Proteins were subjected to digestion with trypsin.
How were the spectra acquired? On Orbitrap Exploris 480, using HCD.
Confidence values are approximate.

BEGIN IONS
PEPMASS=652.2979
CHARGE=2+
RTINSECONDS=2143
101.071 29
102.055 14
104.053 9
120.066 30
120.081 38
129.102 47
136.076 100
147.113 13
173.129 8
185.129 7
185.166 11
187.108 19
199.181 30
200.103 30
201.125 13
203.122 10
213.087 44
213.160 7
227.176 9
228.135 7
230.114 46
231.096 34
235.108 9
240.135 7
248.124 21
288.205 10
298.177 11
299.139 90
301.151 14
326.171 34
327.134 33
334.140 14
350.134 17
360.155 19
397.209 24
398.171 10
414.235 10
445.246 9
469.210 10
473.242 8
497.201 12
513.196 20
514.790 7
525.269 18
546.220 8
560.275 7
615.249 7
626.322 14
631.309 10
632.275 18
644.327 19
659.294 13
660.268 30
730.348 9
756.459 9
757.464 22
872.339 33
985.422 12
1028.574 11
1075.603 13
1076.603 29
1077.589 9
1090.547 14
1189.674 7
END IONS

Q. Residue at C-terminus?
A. That is threonine (T).

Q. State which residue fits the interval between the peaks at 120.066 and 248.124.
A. Taking the difference yields 128.058, in agreement with glutamine (Q), residue mass 128.059.

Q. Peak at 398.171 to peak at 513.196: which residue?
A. Delta = 115.025; match: aspartate (D) (residue mass 115.027).

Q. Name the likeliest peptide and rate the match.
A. YYADFPDIAQT, confident, 99%

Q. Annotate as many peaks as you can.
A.
mz,ion
136.08,Y immonium
299.14,a2
230.11,y2-H2O
213.09,int(PD)
120.08,F immonium
231.10,y2-NH3
326.17,int(PDI)
872.34,b7
327.13,b2
200.10,int(AQ)
120.07,y1
660.27,b5
101.07,Q immonium
397.21,int(PDIA)
248.12,y2
513.20,b4
644.33,y6
360.16,int(DFP)
632.28,a5
525.27,int(PDIAQ)
350.13,int(YAD)
334.14,int(ADF)
301.15,y3-H2O
626.32,y6-H2O
102.06,y1-H2O
985.42,b8
497.20,int(YADF)
414.24,y4-H2O
398.17,b3
235.11,int(YA)
473.24,int(FPDI)
185.13,int(IA)

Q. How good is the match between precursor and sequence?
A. Taking 652.2957 as the calculated m/z, the error equals +3.4 ppm.

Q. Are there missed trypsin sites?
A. No site was missed.

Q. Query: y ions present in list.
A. y1, y2 and y6.